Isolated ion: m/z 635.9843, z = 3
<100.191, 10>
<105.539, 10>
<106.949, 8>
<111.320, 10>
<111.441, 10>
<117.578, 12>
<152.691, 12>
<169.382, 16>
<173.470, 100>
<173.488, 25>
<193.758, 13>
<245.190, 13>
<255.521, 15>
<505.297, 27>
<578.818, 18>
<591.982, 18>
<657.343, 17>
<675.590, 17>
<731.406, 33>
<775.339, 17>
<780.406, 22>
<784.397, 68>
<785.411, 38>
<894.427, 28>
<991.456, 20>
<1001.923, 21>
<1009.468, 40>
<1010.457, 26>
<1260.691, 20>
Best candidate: YLHAEGLIDGSNMTVTGK
Confidence: weak, 60%
Measured neutral mass: 1904.931 Da
Peak labels:
  505.297 y5+
  894.427 y9+
  1009.468 y10+ +D
  784.397 b7+
  991.456 y10-H2O+

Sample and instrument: organism=Schizosaccharomyces japonicus. Cells lysed in RIPA buffer; biotinylated proteins captured on streptavidin beads, trypsin-digested, desalted on SOLAµ plates; label-free nanoLC-MS/MS (Easy-nLC 1200, 60-min C18 gradient) on Orbitrap Fusion; MaxQuant search. Sample conditions: material: vegetative cells; genotype: Pab2-TurboID fusion; treatment: bait: Pab2-TurboID proximity labeling; extract: streptavidin enrichment of biotinylated proteins. Cleavage enzyme: trypsin. Fragmentation was carried out by HCD, with Orbitrap Fusion as the instrument.